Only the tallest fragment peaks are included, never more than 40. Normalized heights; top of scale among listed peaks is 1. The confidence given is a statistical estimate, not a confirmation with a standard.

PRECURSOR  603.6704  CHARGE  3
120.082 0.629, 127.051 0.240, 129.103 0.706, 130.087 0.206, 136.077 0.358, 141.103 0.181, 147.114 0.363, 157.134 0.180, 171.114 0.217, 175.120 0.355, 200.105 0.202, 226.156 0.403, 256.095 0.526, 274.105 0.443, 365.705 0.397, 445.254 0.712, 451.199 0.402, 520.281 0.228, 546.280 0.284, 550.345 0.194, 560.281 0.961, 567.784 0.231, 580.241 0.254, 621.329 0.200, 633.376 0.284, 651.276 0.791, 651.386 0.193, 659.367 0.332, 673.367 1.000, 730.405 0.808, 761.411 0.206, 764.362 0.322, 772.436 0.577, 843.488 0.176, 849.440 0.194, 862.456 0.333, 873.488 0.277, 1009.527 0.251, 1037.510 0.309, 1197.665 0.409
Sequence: GSEIPKPNLTVLDAQAR, probability 99%
PTMs: none | Molecular formula: C78H133N23O26 | Error: +5.6 ppm | Explained intensity: 37% | Cleavages seen: 8 of 16 | Neutral mass: 1807.989 Da | Residues whose order the peaks leave open: G1-E3, I4-K6, P7-L9, A14-A16
Assigned peaks:
127.051  b2-H2O
175.120  y1
256.095  b3-H2O
274.105  b3
445.254  y4
560.281  y5
651.386  PKPNLT internal
673.367  y6
772.436  y7
873.488  y8
1197.665  y11

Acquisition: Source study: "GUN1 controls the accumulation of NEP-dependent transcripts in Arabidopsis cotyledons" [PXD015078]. Organism of origin: Arabidopsis thaliana. Sample conditions: strain: Col-0; genotype: wild type; material: seedlings (cotyledons); treatment: lincomycin; time: 6 days after sowing; extract: soluble protein fraction. Digestion protease: trypsin. Instrument of acquisition: Q Exactive.